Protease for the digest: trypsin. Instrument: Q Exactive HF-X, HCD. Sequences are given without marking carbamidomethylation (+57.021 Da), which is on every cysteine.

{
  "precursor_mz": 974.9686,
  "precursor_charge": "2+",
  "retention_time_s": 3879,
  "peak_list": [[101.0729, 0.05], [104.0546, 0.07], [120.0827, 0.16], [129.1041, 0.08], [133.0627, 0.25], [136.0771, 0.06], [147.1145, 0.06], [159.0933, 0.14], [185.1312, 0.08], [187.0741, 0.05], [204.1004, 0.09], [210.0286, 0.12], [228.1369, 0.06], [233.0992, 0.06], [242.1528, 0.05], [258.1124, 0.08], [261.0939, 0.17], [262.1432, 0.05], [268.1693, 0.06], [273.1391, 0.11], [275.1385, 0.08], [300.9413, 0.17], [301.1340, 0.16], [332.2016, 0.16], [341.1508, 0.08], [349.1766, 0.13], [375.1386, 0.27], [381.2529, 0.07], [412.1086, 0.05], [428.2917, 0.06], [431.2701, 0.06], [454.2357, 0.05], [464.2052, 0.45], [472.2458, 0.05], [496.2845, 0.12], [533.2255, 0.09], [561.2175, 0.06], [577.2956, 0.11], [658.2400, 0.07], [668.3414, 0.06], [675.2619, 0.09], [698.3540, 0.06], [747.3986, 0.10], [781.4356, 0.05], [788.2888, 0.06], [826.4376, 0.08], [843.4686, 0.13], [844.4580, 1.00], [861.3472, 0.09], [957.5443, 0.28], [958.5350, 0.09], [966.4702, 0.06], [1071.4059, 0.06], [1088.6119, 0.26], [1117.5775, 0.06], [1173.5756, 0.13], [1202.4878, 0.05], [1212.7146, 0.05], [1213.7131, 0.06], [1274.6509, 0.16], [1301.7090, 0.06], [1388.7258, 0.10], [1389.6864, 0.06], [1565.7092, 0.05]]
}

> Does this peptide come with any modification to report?
Yes, as follows: deamidation on N13.

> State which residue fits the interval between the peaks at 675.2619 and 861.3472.
Peak-to-peak difference 186.0853; matches tryptophan (W), residue mass 186.0793.

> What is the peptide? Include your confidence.
MENWNWMLPGLIN[Deamidated]SDK [99%]

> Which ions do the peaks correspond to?
844.4580 y8 | 464.2052 y4 | 957.5443 y9 | 375.1386 b3 | 261.0939 b2 | 1274.6509 y11 | 159.0933 Imm-W | 349.1766 y3 | 496.2845 internal PGLIN[Deamidated] | 577.2956 y5 | 747.3986 y7 | 861.3472 b6 | 533.2255 a4 | 675.2619 b5 | 826.4376 y8-H2O | 129.1041 y1-H2O | 104.0546 Imm-M | 658.2400 b5-NH3 | 381.2529 internal LPGL | 268.1693 internal LPG | 147.1145 y1 | 561.2175 b4 | 233.0992 a2 | 262.1432 y2